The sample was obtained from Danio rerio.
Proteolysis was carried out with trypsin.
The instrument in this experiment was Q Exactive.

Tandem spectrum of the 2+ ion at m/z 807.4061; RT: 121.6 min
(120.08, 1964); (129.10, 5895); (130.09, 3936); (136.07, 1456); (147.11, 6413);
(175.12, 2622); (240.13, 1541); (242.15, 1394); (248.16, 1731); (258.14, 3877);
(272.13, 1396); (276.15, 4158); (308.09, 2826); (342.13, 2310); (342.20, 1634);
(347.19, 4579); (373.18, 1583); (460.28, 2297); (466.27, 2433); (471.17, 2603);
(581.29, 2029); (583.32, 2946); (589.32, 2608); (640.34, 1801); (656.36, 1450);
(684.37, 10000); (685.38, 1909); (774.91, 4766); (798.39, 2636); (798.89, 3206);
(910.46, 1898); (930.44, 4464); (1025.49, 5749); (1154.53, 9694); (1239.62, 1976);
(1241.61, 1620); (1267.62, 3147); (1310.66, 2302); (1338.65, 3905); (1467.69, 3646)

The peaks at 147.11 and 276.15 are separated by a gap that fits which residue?
Difference 129.04, in line with glutamate (E) (residue mass 129.04).

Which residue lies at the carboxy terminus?
That is lysine (K).

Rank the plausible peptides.
RDTPLTPEDELAEK
Certainty: high, 99%
Next best: none close

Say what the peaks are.
684.37 b6, 1154.53 b10, 147.11 y1, 129.10 y1-18, 1025.49 b9, 347.19 y3, 930.44 y8, 276.15 y2, 130.09 y1-17, 1338.65 b12, 258.14 y2-18, 1467.69 b13, 798.89 precursor-17^2, 1267.62 b11, 583.32 b5, 798.39 precursor-18^2, 589.32 y5, 471.17 PEDE internal, 342.13 PED internal, 1310.66 a12, 460.28 y4, 1239.62 a11, 910.46 b8, 373.18 b3, 272.13 b2

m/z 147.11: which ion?
m/z 147.11 corresponds to y1, i.e. the last residue (K), charge 1+.